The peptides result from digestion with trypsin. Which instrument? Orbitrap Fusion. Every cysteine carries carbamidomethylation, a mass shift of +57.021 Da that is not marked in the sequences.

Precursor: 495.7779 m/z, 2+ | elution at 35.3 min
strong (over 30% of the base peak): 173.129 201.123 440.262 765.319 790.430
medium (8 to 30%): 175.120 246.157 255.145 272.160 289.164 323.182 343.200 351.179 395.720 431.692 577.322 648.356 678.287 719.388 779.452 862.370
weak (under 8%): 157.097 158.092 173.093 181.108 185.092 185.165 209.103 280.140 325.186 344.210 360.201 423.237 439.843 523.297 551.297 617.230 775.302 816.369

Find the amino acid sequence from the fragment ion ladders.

With m/z 495.7779 and charge 2+, the precursor has a neutral mass of 989.541 Da.

y-ion ladder, read starting at the C-terminus, from H2O plus a proton (19.018):
y1 175.120: +156.102 = R
y? 440.262: +265.142 = possibly H + K (order not shown)
y? 577.322: +137.060 = H
y? 790.430: +213.108 = possibly G + R, or N + V (order not shown)
Going from the last y ion to the whole peptide (MH+): 200.12 = possibly L/I + S, or T + V (order not shown)

The b-ion series, read from the N-terminus, with a start of 1.007 (one proton):
b2 201.123: +200.116 = possibly L/I + S, or T + V (order not shown)
b3 272.160: +71.037 = A
b4 343.200: +71.040 = A
b6 551.297: +208.097 = possibly A + H (order not shown)
b7 648.356: +97.059 = P
b8 719.388: +71.032 = A
Last b ion to whole peptide (MH+, less water): 253.15 = possibly P + R (order not shown)

Across the two ladders, b 343.200 to the complement of y 577.322: 71.03 = A
Across the two ladders, b 719.388 to the complement of y 175.120: 97.05 = P

Combined: [200.116 Da]AAAHPAPR. These steps give only the mass of each gap.

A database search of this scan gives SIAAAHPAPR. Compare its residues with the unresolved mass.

The gap of 200.116 is SI, calculated 200.116.
Calculated mass 989.541 Da; observed 989.541 Da.

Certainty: almost certain
Explained peaks: 440.26 = y4 | 173.13 = a2 | 790.43 = y8 | 201.12 = b2 | 577.32 = y5 | 272.16 = b3 | 648.36 = b7 | 719.39 = b8 | 395.72 = y8^2 | 175.12 = y1 | 289.16 = y5^2 | 255.15 = y2-NH3 | 343.20 = b4 | 351.18 = internal AAAH | 423.24 = y4-NH3 | 209.10 = internal AH | 360.20 = b8^2 | 523.30 = a6 | 551.30 = b6 | 325.19 = b4-H2O | 181.11 = internal AH-CO | 158.09 = y1-NH3 | 280.14 = internal AAH